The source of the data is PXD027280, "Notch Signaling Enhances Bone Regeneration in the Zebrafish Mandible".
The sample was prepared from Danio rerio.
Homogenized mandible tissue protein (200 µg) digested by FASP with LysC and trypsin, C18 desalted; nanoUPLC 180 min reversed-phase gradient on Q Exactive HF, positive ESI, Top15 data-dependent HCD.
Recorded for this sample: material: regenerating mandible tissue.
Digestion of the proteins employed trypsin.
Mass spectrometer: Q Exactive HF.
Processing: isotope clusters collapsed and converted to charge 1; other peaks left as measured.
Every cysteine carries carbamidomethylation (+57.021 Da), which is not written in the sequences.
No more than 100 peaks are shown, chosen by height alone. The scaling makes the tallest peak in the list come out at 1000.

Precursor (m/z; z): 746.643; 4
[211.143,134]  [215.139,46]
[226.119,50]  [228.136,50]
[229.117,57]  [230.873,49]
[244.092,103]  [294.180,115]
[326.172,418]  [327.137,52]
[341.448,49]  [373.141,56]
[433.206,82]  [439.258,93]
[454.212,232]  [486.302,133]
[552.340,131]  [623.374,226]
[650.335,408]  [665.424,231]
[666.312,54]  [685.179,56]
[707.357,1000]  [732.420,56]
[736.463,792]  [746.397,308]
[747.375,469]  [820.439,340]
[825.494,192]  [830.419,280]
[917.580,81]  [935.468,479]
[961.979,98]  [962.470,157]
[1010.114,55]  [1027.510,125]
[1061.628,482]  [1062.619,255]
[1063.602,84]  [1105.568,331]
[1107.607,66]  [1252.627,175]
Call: LPILDIAPLDIGGADQEFGLDIGPVCFK (good)
Elemental formula: C137H215N31O41S; Calculated mass: 2982.5412 Da; Share of listed intensity explained: 69%; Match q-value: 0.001; Neutral mass: 2982.543 Da
Peak assignments: 294.180 [y2+]; 454.212 [y3+]; 650.335 [y5+]; 707.357 [y6+]; 820.439 [y7+]; 935.468 [y8+]; 1105.568 [y10+]; 1252.627 [y11+]; 961.979 [y18++]; 211.143 [b2+]; 552.340 [b5+]; 665.424 [b6+]; 736.463 [b7+]; 1061.628 [b10+]; 228.136 [internal IGG]; 229.117 [internal LD]; 244.092 [internal DQ]; 326.172 [internal PLD]; 433.206 [internal FGLD]; 439.258 [internal PILD]; 623.374 [internal PILDIA]